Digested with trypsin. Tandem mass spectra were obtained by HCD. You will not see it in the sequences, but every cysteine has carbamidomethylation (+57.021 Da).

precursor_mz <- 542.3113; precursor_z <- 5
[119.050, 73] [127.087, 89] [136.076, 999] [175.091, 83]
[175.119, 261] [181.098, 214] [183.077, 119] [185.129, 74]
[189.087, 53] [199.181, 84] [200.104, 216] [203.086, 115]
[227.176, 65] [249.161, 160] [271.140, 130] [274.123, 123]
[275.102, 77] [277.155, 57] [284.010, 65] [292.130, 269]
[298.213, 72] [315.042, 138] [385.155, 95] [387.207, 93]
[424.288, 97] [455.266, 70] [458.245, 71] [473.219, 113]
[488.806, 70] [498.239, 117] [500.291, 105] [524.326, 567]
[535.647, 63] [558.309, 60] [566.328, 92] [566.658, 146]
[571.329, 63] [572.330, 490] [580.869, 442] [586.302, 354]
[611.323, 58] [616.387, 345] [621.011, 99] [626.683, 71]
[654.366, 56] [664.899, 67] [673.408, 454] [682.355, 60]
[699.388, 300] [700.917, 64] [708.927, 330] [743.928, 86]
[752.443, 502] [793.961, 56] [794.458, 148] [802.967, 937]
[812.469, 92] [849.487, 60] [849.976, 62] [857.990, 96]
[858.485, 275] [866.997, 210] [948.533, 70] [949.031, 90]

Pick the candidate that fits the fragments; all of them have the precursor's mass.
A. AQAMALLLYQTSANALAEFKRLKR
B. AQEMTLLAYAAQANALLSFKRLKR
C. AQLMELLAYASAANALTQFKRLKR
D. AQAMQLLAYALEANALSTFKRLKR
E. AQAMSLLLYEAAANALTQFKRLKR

Option A. The b and y ion matches total 19 for A, 3 for B, 3 for C, 4 for D and 4 for E.

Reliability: 0.99
Fragment assignments: 136.08 immonium Y; 175.09 internal-AM-CO; 175.12 y1; 183.08 b2-NH3; 185.13 internal-AL; 189.09 internal-TS; 199.18 internal-LL-CO; 200.10 b2; 203.09 internal-AM; 227.18 internal-LL; 249.16 internal-LY-CO; 271.14 b3; 274.12 internal-AMA; 277.16 internal-LY; 292.13 internal-YQ; 298.21 internal-ALL; 385.16 b4-NH3; 387.21 internal-AMAL; 424.29 y6++; 473.22 b5; 488.81 y7++; 524.33 y8++; 535.65 y14+++; 558.31 a6; 580.87 y9++; 586.30 b6; 616.39 y10++; 664.90 y11-NH3++; 673.41 y11++; 682.36 b7-NH3; 699.39 b7; 708.93 y12++; 743.93 y13-NH3++; 752.44 y13++; 793.96 y14-H2O++; 794.46 b8-H2O; 802.97 y14++; 812.47 b8; 857.99 y15-H2O++; 858.49 y15-NH3++; 867.00 y15++; 948.53 y16++; 949.03 y16++ iso1